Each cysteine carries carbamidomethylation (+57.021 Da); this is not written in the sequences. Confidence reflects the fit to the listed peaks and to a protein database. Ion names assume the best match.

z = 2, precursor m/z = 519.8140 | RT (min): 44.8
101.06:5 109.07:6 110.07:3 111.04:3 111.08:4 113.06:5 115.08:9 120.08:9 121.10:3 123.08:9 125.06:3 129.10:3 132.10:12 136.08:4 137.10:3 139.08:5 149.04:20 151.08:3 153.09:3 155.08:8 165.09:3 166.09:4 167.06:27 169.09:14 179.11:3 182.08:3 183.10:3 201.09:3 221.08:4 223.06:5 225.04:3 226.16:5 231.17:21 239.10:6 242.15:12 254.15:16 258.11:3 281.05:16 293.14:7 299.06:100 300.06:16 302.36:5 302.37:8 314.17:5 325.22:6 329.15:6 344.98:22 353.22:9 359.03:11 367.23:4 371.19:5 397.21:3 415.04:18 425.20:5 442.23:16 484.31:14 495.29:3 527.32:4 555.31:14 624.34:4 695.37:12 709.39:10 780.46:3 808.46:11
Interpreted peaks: 132.10 = y(1) +L | 231.17 = y(2) +V | 484.31 = y(5) +PGV | 242.15 = b(2) +LQ | 371.19 = b(3) +E | 442.23 = b(4) +A | 555.31 = b(5) +I | 709.39 = b(7) +PG | 808.46 = b(8) +V | 425.20 = b(4)-NH3 | 527.32 = a(5) | 780.46 = a(8) | 254.15 = int. PGV | 314.17 = int. EAI | 329.15 = int. QEA | 353.22 = int. PGVV | 367.23 = int. IPGV
Putative peptide: LQEAIPGVVL (99%)
Mods: none | Elemental formula: C48H83N11O14 | Precursor error: +1.3 ppm | Precursor neutral mass: 1037.613 Da | Termini: one end was not made by the enzyme | Order taken from the database: L1-Q2, P6-G7

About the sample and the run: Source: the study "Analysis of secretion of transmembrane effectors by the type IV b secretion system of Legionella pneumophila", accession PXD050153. The sample comes from Legionella pneumophila. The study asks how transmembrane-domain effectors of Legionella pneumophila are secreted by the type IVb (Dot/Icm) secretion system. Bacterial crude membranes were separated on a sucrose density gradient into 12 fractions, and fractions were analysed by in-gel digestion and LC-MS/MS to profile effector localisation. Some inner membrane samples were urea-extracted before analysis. The protease used was trypsin. Mass spectrometer: Q Exactive. Fragmentation method: HCD.